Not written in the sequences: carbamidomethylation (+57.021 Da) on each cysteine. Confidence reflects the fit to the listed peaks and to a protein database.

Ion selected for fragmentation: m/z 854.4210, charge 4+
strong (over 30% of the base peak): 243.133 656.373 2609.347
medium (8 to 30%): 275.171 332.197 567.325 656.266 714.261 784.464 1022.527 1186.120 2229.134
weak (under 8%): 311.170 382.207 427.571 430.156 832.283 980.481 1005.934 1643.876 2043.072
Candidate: AFIEDDDPAAAAGKPTWAFAEDNNLKPAAAAAGK - tentative
Peak assignments: 275.17 [y3+] | 656.37 [y8+] | 784.46 [y9+] | 2609.35 [y27+] | 332.20 [b3+] | 243.13 [internal IE] | 311.17 [internal PAAA] | 382.21 [internal PAAAA] | 430.16 [internal AEDN]

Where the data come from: Species of origin: Nitrososphaera viennensis EN76. Sample details: strain: EN76; material: cells; treatment: copper limitation (TETA chelator); time: 13 days; extract: TRIzol protein extract. The enzyme used for digestion was trypsin. Mass spectrometer used: Q Exactive Plus. Fragment m/z values are singly charged equivalents where a charge could be assigned, and as recorded otherwise.